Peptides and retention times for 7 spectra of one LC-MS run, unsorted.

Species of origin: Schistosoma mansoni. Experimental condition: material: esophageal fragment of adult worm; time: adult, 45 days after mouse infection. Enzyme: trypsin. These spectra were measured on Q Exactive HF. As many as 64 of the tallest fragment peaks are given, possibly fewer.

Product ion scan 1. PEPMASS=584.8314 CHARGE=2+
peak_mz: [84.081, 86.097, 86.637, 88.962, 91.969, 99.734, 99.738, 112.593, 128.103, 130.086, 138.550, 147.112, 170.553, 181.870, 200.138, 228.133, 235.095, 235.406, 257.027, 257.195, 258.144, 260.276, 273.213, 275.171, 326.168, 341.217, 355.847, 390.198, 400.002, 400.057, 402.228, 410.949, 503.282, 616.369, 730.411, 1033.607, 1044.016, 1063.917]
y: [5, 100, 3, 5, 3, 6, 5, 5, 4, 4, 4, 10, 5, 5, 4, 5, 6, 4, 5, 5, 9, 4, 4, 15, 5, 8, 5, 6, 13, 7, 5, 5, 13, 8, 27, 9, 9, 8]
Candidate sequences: {"(-17.03)-QTIINLLDQK": 0.99}
Fragment ions: 147.11 [y(1)], 275.17 [y(2)], 390.20 [y(3)], 503.28 [y(4)], 616.37 [y(5)], 730.41 [y(6)], 326.17 [b(3)], 130.09 [y(1)-NH3], 258.14 [y(2)-NH3], 200.14 [int(IN-CO)], 228.13 [int(IN)], 341.22 [int(IIN)], 84.08 [Imm-K-NH3], 86.10 [Imm-L/I]
Recorded at 78.6 min

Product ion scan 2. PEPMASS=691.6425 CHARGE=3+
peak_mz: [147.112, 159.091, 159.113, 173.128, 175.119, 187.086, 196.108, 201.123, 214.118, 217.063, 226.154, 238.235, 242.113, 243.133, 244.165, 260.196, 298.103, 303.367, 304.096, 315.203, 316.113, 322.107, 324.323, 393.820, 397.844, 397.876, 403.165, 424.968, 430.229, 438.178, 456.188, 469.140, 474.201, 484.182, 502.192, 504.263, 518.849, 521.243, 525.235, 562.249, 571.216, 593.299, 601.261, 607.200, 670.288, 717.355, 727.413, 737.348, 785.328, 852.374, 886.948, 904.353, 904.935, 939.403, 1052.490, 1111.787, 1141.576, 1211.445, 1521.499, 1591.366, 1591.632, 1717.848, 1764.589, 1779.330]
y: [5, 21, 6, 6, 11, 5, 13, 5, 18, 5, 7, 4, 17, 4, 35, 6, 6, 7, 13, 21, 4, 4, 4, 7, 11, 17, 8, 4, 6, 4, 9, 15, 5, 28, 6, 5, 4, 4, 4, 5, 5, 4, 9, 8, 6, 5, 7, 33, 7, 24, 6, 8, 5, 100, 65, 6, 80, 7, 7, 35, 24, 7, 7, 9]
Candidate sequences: {"EGEWVSM(+15.99)SVISDGSYDAPK": 0.99}
Fragment ions: 147.11 [y(1)], 244.17 [y(2)], 315.20 [y(3)], 430.23 [y(4)], 593.30 [y(5)], 737.35 [y(7)], 852.37 [y(8)], 939.40 [y(9)], 1052.49 [y(10)], 316.11 [b(3)], 502.19 [b(4)], 601.26 [b(5)], 226.15 [y(2)-H2O], 298.10 [b(3)-H2O], 484.18 [b(4)-H2O], 670.29 [b(6)-H2O], 904.35 [b(8)-H2O], 474.20 [a(4)], 173.13 [int(IS-CO)], 201.12 [int(IS)], 304.10 [int(SM(+15.99)S-H2O)], 322.11 [int(SM(+15.99)S)], 159.09 [Imm-W]
Recorded at 56.2 min

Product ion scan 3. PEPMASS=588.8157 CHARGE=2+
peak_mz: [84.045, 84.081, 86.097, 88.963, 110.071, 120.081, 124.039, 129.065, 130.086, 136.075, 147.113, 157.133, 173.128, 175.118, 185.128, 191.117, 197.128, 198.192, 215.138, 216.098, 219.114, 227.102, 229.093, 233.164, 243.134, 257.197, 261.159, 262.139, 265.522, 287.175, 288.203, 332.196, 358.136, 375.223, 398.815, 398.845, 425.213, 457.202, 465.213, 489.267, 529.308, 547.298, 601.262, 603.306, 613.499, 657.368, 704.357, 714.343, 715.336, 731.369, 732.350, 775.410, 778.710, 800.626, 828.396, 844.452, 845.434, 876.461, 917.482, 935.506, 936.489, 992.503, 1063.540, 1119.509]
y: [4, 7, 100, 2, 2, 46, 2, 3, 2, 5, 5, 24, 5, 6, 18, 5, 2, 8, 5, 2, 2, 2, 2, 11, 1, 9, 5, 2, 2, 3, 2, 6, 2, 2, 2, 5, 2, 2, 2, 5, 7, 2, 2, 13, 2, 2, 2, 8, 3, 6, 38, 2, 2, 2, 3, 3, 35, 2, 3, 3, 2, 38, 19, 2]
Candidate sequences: {"IAFLENNLDK": 0.99}
Fragment ions: 147.11 [y(1)], 262.14 [y(2)], 375.22 [y(3)], 489.27 [y(4)], 603.31 [y(5)], 732.35 [y(6)], 845.43 [y(7)], 992.50 [y(8)], 1063.54 [y(9)], 185.13 [b(2)], 332.20 [b(3)], 130.09 [y(1)-NH3], 714.34 [y(6)-H2O], 157.13 [a(2)], 191.12 [int(AF-CO)], 215.14 [int(LE-CO)], 219.11 [int(AF)], 229.09 [int(NN)], 233.16 [int(FL-CO)], 243.13 [int(LE)], 261.16 [int(FL)], 358.14 [int(ENN)], 457.20 [int(NNLD)], 84.05 [Imm-E-H2O], 84.08 [Imm-K-NH3], 86.10 [Imm-L/I], 120.08 [Imm-F]
Recorded at 52.0 min

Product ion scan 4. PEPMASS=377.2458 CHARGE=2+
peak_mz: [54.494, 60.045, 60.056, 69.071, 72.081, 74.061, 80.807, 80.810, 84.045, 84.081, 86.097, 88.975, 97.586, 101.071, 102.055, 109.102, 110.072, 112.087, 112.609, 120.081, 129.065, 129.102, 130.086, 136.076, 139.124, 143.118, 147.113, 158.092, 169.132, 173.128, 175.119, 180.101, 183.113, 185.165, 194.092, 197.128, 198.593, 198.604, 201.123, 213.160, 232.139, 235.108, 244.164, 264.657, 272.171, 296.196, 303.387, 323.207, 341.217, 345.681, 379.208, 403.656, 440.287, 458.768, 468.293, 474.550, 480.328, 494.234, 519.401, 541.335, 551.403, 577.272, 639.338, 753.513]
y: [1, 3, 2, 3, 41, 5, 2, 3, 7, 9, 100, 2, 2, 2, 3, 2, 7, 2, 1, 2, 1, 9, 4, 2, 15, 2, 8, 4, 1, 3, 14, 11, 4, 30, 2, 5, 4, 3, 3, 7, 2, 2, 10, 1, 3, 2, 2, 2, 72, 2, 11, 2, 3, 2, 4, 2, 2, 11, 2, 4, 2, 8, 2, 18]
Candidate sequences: {"LVTVPPK": 0.98}
Fragment ions: 147.11 [y(1)], 244.16 [y(2)], 341.22 [y(3)], 440.29 [y(4)], 541.34 [y(5)], 213.16 [b(2)], 129.10 [y(1)-H2O], 130.09 [y(1)-NH3], 323.21 [y(3)-H2O], 296.20 [b(3)-H2O], 185.17 [a(2)], 169.13 [int(VP-CO)], 173.13 [int(VT-CO)], 183.11 [int(VT-H2O)], 197.13 [int(VP)], 201.12 [int(VT)], 72.08 [Imm-V], 74.06 [Imm-T], 84.08 [Imm-K-NH3], 86.10 [Imm-L/I]
Recorded at 29.1 min

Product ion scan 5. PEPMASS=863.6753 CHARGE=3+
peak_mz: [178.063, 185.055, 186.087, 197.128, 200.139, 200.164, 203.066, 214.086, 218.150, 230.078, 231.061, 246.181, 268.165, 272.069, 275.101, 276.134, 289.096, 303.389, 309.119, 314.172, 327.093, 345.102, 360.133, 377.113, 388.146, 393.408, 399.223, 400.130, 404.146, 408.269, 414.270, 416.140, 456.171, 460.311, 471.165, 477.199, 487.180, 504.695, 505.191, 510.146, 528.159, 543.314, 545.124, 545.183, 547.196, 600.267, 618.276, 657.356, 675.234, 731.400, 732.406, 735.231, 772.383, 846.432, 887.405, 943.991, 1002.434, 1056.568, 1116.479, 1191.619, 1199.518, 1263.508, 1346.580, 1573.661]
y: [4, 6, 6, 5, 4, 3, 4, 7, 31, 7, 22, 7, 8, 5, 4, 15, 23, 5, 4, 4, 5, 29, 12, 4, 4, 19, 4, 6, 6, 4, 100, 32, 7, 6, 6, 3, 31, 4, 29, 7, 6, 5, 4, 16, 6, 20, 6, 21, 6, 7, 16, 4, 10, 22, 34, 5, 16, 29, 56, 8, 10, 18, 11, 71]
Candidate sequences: {"DDNAEFQC(+57.02)QAFM(+15.99)NDDDNEPVAK": 0.99}
Fragment ions: 218.15 [y(2)], 414.27 [y(4)], 543.31 [y(5)], 657.36 [y(6)], 772.38 [y(7)], 887.41 [y(8)], 1002.43 [y(9)], 1116.48 [y(10)], 1263.51 [y(11)], 231.06 [b(2)], 345.10 [b(3)], 416.14 [b(4)], 545.18 [b(5)], 200.14 [y(2)-H2O], 1199.52 [y(11)-CH4SO], 1346.58 [y(12)-CH4SO], 327.09 [b(3)-H2O], 528.16 [b(5)-NH3], 203.07 [a(2)], 388.15 [a(4)], 186.09 [int(NA)], 197.13 [int(PV)], 230.08 [int(DN)], 268.17 [int(PVA)], 276.13 [int(FQ)], 289.10 [int(QC(+57.02))], 360.13 [int(C(+57.02)QA)], 377.11 [int(M(+15.99)ND)], 456.17 [int(DNEP)]
Another precursor seems to contribute: VVDALGNPIDGAGAINTK, charge 2, m/z 862.96; its peaks: 314.17 [b(3)], 731.40 [y(8)], 846.43 [y(9)], 1056.57 [y(11)]
Recorded at 50.9 min

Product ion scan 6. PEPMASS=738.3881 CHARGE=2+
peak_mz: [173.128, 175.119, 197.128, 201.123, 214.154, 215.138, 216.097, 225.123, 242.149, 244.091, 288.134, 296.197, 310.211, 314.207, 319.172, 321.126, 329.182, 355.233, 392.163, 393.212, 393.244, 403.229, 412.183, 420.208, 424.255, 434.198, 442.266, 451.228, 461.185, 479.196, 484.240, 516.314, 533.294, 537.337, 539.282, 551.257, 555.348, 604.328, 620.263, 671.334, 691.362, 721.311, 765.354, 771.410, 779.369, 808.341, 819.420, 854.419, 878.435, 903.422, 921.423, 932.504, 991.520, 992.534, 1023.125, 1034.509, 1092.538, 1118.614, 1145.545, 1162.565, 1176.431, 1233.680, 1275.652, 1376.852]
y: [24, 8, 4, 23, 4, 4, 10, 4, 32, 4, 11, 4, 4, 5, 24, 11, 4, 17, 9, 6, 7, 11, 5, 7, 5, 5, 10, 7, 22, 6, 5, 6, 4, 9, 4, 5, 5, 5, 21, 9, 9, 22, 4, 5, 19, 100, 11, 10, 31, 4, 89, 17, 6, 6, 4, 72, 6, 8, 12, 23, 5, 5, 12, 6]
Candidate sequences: {"SILQLISTGEDGSR": 0.99}
Fragment ions: 175.12 [y(1)], 319.17 [y(3)], 434.20 [y(4)], 620.26 [y(6)], 721.31 [y(7)], 808.34 [y(8)], 921.42 [y(9)], 1034.51 [y(10)], 1162.57 [y(11)], 1275.65 [y(12)], 201.12 [b(2)], 314.21 [b(3)], 442.27 [b(4)], 555.35 [b(5)], 903.42 [y(9)-H2O], 1145.55 [y(11)-NH3], 296.20 [b(3)-H2O], 424.26 [b(4)-H2O], 537.34 [b(5)-H2O], 173.13 [a(2)], 214.15 [int(LQ-CO)], 242.15 [int(LQ)], 355.23 [int(ILQ)]
Another precursor seems to contribute: LGEHNIDVLEGNEQFINAAK, charge 3, m/z 737.70; its peaks: 403.23 [y(4)], 516.31 [y(5)], 551.26 [b(5)], 779.37 [b(7)], 878.44 [b(8)], 991.52 [b(9)]
Recorded at 64.5 min

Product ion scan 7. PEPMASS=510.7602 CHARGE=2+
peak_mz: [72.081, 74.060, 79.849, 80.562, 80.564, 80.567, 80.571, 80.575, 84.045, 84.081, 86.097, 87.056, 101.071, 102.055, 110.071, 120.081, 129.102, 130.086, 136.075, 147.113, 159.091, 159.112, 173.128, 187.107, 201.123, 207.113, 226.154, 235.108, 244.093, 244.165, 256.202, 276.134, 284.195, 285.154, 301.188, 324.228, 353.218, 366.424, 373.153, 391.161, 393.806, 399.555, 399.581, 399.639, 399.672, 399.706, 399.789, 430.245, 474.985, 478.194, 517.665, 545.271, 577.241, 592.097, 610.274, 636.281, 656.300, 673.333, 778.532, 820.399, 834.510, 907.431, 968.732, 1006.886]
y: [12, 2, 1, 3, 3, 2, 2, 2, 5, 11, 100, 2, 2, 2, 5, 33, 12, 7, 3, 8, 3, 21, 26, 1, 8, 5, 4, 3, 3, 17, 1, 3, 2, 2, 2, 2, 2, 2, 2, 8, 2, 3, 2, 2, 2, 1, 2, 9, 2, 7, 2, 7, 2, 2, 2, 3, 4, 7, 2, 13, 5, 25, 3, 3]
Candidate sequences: {"ISFQDWPK": 0.99}
Fragment ions: 147.11 [y(1)], 244.17 [y(2)], 430.25 [y(3)], 545.27 [y(4)], 673.33 [y(5)], 820.40 [y(6)], 907.43 [y(7)], 201.12 [b(2)], 129.10 [y(1)-H2O], 130.09 [y(1)-NH3], 226.15 [y(2)-H2O], 656.30 [y(5)-NH3], 173.13 [a(2)], 207.11 [int(SF-CO)], 235.11 [int(SF)], 244.09 [int(QD)], 276.13 [int(FQ)], 391.16 [int(FQD)], 478.19 [int(SFQD)], 577.24 [int(FQDW)], 84.05 [Imm-Q-NH3], 84.08 [Imm-K-NH3], 86.10 [Imm-L/I], 101.07 [Imm-Q], 120.08 [Imm-F], 159.09 [Imm-W]
Recorded at 55.2 min